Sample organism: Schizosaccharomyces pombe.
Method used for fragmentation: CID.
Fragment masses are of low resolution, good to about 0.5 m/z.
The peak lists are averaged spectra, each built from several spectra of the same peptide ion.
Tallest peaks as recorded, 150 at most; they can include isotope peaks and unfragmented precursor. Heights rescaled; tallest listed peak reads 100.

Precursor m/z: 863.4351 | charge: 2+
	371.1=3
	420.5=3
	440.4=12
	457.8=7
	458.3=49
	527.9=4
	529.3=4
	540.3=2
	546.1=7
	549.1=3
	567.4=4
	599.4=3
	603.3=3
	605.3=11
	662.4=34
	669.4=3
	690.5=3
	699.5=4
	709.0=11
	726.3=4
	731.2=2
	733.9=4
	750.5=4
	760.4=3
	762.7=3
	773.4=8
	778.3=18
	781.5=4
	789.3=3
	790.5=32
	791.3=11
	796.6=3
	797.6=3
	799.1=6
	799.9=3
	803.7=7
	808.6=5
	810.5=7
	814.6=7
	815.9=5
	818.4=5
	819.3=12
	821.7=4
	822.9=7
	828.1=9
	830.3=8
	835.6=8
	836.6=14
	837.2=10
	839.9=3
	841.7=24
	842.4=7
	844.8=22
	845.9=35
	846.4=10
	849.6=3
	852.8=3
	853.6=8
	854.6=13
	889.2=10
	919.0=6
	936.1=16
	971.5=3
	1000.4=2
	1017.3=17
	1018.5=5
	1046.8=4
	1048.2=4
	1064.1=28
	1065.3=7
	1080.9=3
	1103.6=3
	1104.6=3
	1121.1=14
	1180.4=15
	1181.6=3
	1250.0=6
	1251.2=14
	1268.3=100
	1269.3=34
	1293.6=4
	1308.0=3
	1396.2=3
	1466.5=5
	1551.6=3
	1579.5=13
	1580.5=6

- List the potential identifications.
  AVC[Carbamidomethyl]SQYQVQGFPTIK 0.99

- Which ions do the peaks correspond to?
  [(458.3, "y4"), (527.9, "b5-H2O"), (546.1, "b5"), (605.3, "y5"), (662.4, "y6"), (709.0, "b6"), (778.3, "y13++"), (790.5, "y7"), (828.1, "y14++"), (837.2, "b7"), (889.2, "y8"), (936.1, "b8"), (1017.3, "y9"), (1064.1, "b9"), (1121.1, "b10"), (1180.4, "y10"), (1181.6, "y10 iso1"), (1251.2, "b11-NH3"), (1268.3, "b11"), (1269.3, "b11 iso1"), (1466.5, "b13"), (1579.5, "b14"), (1580.5, "b14 iso1")]

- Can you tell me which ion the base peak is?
  m/z 1268.3, ion b11, the first 11 residues (AVCSQYQVQGF), charge 1+.

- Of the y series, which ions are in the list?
  y4, y5, y6, y7, y8, y9, y10, y13 and y14.

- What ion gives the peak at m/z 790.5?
  It is y7 at m/z 790.5: the last 7 residues (QGFPTIK), charge 1+.